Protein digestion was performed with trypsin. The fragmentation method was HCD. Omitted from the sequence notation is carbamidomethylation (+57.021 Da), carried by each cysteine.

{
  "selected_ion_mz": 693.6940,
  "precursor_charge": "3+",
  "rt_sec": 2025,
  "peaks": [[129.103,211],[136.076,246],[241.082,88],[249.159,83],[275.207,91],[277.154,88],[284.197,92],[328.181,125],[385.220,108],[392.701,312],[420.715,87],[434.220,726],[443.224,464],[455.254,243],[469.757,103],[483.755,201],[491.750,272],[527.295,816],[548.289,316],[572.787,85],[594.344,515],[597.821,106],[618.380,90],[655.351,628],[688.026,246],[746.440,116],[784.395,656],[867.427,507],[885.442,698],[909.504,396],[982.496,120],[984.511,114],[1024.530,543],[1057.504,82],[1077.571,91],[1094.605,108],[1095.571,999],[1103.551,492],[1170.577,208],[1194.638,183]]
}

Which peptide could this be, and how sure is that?
  RVEAAQETVADYQQ[Deamidated]TIKK	fairly confident, 85%
  RVEAAQETVADYQ[Deamidated]QTIKK	doubtful, 15%
Too few site-determining ions to place the modification firmly.

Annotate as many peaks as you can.
m/z 129.10: y1-H2O
m/z 136.08: imm Y
m/z 275.21: y2
m/z 328.18: b6++
m/z 385.22: b3
m/z 392.70: b7++
m/z 434.22: b8-H2O++
m/z 443.22: b8++
m/z 455.25: y7++
m/z 483.76: b9-H2O++
m/z 527.30: b5
m/z 548.29: y9++
m/z 597.82: y10++
m/z 618.38: y5
m/z 655.35: b6
m/z 688.03: precursor-NH3+++
m/z 746.44: y6
m/z 784.40: b7
m/z 867.43: b8-H2O
m/z 885.44: b8
m/z 909.50: y7
m/z 984.51: b9
m/z 1024.53: y8
m/z 1095.57: y9
m/z 1170.58: b11
m/z 1194.64: y10

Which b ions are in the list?
b3, b5, b6, b7, b8, b9 and b11.

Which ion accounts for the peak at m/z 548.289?
m/z 548.289 is assigned as y9++, that is, the last 9 residues (ADYQQTIKK), charge 2+.

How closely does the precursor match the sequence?
The theoretical m/z is 693.6954, which gives an error of -2.0 ppm.

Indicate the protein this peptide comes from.
Dynactin subunit 1 (DCTN1, Q14203), residues 502 to 519.